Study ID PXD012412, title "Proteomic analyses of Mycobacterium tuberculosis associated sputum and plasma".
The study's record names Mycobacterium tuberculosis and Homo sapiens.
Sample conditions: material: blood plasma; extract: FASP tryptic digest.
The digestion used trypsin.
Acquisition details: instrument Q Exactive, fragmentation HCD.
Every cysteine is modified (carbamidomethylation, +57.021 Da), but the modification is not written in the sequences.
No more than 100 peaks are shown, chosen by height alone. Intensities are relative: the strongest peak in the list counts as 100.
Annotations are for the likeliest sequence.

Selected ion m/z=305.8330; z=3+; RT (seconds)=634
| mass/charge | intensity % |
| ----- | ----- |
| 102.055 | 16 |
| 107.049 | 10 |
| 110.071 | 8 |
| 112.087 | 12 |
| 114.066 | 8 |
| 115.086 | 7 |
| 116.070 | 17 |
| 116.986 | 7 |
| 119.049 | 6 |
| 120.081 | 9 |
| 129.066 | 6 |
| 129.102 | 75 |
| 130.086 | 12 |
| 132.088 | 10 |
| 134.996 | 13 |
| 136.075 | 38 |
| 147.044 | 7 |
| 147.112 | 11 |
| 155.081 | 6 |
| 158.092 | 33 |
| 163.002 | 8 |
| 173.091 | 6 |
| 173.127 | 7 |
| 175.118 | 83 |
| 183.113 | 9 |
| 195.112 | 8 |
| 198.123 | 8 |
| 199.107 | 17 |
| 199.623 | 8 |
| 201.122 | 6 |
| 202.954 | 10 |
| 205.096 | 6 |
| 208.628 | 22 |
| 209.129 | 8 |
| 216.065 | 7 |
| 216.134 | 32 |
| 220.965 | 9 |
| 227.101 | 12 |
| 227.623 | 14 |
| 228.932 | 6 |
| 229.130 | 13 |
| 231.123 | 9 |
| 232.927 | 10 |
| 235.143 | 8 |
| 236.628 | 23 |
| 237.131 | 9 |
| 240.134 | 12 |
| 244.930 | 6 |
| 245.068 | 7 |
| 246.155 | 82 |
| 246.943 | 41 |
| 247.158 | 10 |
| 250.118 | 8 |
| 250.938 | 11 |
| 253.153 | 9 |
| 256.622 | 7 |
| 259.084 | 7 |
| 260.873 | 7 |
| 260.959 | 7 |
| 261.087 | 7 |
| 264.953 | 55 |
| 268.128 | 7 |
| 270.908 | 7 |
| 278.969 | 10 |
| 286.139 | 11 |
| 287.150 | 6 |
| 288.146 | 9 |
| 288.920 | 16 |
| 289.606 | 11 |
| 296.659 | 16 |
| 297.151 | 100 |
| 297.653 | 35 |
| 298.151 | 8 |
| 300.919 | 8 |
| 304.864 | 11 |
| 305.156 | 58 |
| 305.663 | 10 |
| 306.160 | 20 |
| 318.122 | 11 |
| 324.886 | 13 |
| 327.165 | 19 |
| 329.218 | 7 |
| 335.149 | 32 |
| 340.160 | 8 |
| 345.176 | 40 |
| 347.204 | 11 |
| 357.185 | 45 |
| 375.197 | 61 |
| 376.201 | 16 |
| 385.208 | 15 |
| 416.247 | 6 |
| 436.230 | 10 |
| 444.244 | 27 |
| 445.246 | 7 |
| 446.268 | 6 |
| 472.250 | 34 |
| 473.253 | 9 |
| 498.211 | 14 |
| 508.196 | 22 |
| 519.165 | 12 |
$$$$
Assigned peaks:
mz,ion
175.12,y1
246.16,y2
375.20,y3
472.25,y4
236.63,y4²⁺
216.13,b2
345.18,b3
173.09,b3²⁺
444.24,b4
158.09,y1-NH3
229.13,y2-NH3
357.19,y3-H2O
227.62,y4-H2O²⁺
198.12,b2-H2O
199.11,b2-NH3
327.17,b3-H2O
416.25,a4
102.06,imm. E
112.09,imm. R-NH3
237.13,y4²⁺ 13C
247.16,y2 13C
376.20,y3 13C
445.25,b4 13C
473.25,y4 13C
Candidates:
1. SKEVPEAR, 99%
PTMs: none; Formula: C38H66N12O14; Calculated monoisotopic mass: 914.4821 Da; Precursor error: -5.4 ppm; Cleavages seen: 6 of 7; Species: Homo sapiens; Measured neutral mass: 914.477 Da; Stretches of unproven order: S1-K2